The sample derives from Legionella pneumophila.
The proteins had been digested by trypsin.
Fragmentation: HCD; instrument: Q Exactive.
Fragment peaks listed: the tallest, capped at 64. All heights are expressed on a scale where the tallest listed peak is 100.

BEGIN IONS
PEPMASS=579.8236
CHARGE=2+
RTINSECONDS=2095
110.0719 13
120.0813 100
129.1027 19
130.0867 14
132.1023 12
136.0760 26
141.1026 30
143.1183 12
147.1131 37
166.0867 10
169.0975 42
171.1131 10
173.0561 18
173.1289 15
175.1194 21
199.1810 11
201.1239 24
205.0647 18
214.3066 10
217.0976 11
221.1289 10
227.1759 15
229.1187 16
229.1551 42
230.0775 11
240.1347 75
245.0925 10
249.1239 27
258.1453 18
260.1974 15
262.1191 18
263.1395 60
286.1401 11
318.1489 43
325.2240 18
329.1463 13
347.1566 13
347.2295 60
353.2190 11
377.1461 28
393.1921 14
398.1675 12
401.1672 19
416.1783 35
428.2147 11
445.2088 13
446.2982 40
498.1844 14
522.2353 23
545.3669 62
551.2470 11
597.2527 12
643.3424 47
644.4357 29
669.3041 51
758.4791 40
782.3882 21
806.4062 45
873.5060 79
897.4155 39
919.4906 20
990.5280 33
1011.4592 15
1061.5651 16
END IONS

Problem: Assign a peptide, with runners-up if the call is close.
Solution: N(deam)GLDNVVVSIK - confident, 98%

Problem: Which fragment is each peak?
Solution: {"129.1027": "y_1-H2O", "130.0867": "y_1-NH3", "147.1131": "y_1", "173.0561": "b_2", "258.1453": "a_3", "260.1974": "y_2", "286.1401": "b_3", "329.1463": "int DNV", "347.2295": "y_3", "401.1672": "b_4", "428.2147": "int DNVV", "446.2982": "y_4", "498.1844": "b_5-NH3", "545.3669": "y_5", "597.2527": "b_6-NH3", "644.4357": "y_6", "758.4791": "y_7", "873.5060": "y_8"}

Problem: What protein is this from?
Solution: Probable protein kinase UbiB (ubiB, A0AAN5PFH8), residues 20 to 30 (shared; other genes: 1).

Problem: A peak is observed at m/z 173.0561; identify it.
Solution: Peak at m/z 173.0561, assigned b_2: the first 2 residues (NG), charge 1+.

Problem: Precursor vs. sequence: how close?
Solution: The mass error is +3.0 ppm, as the calculated m/z is 579.8219.